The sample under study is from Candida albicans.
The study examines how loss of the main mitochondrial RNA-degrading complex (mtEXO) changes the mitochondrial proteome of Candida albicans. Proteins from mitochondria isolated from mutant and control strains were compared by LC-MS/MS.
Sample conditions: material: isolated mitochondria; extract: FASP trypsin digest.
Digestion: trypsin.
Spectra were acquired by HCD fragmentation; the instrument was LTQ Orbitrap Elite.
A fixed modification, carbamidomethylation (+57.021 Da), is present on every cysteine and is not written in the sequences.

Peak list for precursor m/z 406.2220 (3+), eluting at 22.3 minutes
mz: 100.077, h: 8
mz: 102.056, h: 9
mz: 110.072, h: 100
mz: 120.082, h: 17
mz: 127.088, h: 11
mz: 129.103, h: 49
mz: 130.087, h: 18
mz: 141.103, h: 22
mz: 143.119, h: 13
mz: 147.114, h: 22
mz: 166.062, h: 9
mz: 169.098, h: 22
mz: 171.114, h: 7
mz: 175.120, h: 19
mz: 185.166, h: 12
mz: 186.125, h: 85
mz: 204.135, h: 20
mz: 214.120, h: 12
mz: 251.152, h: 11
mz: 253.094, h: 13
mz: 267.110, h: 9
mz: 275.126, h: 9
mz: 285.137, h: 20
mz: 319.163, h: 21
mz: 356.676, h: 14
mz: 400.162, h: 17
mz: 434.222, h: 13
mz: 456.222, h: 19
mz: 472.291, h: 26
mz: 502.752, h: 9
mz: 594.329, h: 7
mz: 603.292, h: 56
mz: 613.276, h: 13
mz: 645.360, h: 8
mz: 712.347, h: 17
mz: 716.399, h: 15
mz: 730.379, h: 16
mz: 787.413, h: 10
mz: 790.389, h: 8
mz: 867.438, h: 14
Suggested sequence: VLHHEEPTVR (prob. 0.99)
Mods: none
Elemental formula: C53H85N17O16
Matched intensity: 27%
Fragment ions:
175.12 → y1
472.29 → y4
730.38 → y6
867.44 → y7
434.22 → y7^2+
502.75 → y8^2+
185.17 → a2
102.06 → E immonium
110.07 → H immonium